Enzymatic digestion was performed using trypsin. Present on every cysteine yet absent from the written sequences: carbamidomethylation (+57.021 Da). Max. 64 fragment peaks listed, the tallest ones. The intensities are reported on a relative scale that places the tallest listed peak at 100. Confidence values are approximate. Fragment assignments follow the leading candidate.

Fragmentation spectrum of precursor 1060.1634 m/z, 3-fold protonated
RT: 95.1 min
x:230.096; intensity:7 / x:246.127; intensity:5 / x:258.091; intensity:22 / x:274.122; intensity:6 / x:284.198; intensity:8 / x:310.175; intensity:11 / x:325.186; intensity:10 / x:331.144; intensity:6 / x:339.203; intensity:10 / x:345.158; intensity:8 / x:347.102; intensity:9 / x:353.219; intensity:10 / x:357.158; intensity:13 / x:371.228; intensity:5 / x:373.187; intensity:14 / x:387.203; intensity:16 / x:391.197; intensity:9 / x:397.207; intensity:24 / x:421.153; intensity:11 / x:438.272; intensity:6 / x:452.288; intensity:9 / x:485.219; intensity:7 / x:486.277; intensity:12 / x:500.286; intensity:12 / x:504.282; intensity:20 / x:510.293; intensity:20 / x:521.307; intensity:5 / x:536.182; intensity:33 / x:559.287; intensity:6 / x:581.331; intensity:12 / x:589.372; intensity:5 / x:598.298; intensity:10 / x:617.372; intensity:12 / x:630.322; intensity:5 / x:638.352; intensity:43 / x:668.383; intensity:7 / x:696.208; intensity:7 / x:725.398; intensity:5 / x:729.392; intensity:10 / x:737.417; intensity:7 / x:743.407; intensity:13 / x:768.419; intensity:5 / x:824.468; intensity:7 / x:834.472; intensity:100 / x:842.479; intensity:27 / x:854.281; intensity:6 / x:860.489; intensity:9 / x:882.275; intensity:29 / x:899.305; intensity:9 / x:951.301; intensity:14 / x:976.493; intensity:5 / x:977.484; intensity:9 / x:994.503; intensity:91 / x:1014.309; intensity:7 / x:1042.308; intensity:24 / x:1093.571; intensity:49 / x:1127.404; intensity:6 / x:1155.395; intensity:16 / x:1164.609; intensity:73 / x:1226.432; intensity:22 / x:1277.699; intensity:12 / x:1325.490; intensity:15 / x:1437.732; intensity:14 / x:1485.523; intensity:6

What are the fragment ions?
- y(2), 310.175
- y(3), 397.207
- y(4), 510.293
- y(5), 581.331
- y(6), 638.352
- y(7), 737.417
- y(8), 834.472
- y(9), 994.503
- y(10), 1093.571
- y(11), 1164.609
- y(12), 1277.699
- y(13), 1437.732
- b(3), 284.198
- b(4), 371.228
- b(6), 617.372
- b(9), 860.489
- y(9)-H2O, 976.493
- y(9)-NH3, 977.484
- b(4)-H2O, 353.219
- b(5)-H2O, 500.286
- b(8)-H2O, 743.407
- b(9)-H2O, 842.479
- a(6), 589.372
- internal PC-CO, 230.096
- internal CI-CO, 246.127
- internal PC, 258.091
- internal CI, 274.122
- internal PVGA, 325.186
- internal AVC, 331.144
- internal CIA, 345.158
- internal CGE, 347.102
- internal VPC, 357.158
- internal SFVG, 391.197
- internal PCY, 421.153
- internal PVGAL, 438.272
- internal PCYD, 536.182
- internal PCYDC, 696.208

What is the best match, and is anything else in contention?
GIISFVGSVPCYDCGECIAVCPVGALSYK
Assignment confidence: almost certain, 99%

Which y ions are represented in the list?
y2, y3, y4, y5, y6, y7, y8, y9, y10, y11, y12 and y13.

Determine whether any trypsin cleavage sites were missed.
Missed cleavages: none.

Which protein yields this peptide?
NADH-quinone oxidoreductase subunit G (EGM89_05315, A0AB74KLD8, Helicobacter pylori), residues 193 to 221 (not unique: other genes encoding it, 36).